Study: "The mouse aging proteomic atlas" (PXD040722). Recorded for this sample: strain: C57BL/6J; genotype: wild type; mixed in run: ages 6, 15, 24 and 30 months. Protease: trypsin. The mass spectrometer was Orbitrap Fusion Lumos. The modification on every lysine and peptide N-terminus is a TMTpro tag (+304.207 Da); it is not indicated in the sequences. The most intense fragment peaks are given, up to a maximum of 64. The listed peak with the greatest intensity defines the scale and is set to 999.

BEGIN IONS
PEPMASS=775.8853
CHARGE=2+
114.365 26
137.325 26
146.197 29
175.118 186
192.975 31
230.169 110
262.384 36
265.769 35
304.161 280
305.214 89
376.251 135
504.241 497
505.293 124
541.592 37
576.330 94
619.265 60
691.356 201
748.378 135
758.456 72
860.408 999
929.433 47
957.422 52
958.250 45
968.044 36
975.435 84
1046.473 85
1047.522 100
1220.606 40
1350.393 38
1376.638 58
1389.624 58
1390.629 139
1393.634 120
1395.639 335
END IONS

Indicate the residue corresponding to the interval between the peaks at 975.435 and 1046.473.
A gap of 71.038 fits alanine (A), residue mass 71.037.

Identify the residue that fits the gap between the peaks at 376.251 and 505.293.
The spacing of 129.042 matches glutamate (E), whose residue mass is 129.043.

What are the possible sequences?
AEADGLADAEER
Confidence: 0.99
Alternatives: n/a

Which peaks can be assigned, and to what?
175.12 = y_1+, 304.16 = y_2+, 305.21 = cleaved tag, 376.25 = b_1+, 504.24 = y_4+, 505.29 = b_2+, 576.33 = b_3+, 619.27 = y_5+, 691.36 = b_4+, 748.38 = b_5+, 860.41 = y_8+, 957.42 = y_9-H2O+, 975.44 = y_9+, 1046.47 = y_10+, 1047.52 = b_8+, 1376.64 = b_11+

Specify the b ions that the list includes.
b1, b2, b3, b4, b5, b8 and b11.

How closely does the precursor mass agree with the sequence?
The error is +1.0 ppm relative to the theoretical m/z of 775.8845.

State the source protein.
Myosin-4 (Myh4, Q5SX39), residues 897 to 908.